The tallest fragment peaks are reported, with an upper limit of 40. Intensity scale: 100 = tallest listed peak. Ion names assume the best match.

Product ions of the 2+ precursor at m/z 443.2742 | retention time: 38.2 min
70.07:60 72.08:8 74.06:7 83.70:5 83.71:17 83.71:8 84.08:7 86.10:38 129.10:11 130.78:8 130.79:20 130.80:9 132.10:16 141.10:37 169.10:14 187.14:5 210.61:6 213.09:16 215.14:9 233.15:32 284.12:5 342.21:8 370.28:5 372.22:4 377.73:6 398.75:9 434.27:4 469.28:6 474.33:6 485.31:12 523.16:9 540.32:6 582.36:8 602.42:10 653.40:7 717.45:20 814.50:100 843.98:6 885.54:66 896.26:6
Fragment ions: {"y1 +L": 132.10, "y2 +T": 233.15, "y4 +KI": 474.33, "y5 +K": 602.42, "y6 +D": 717.45, "y7 +P": 814.50, "b2 +AP": 169.10, "b3 +D": 284.12, "b5 +KK": 540.32, "b6 +I": 653.40, "b7++ +T": 377.73, "y2-H2O": 215.14, "y7-H2O++": 398.75, "a2": 141.10, "p-H2O++": 434.27, "p": 885.54, "int(PD)": 213.09, "int(KKI)": 370.28, "int(DKK)": 372.22, "int(PDKK)": 469.28, "int(DKKI)": 485.31, "int(PDKKI)": 582.36, "imm(P)": 70.07, "imm(T)": 74.06, "imm(K-NH3)": 84.08, "imm(L/I)": 86.10}
Potential peptides:
- APDKKITL [very high]
Mods: none | Explained intensity: 80% | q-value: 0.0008 | Source protein: Forkhead box protein C1 (FOXC1, Q12948) | Residues: 94-101 | Measured neutral mass: 884.534 Da

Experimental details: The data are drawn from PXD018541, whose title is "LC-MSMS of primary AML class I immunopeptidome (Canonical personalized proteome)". organism=Homo sapiens. Sample conditions: material: leukemic blasts; clinical group: acute myeloid leukemia; extract: MHC class I peptides. Enzyme: none (no digestion step). MS instrument: Q Exactive HF.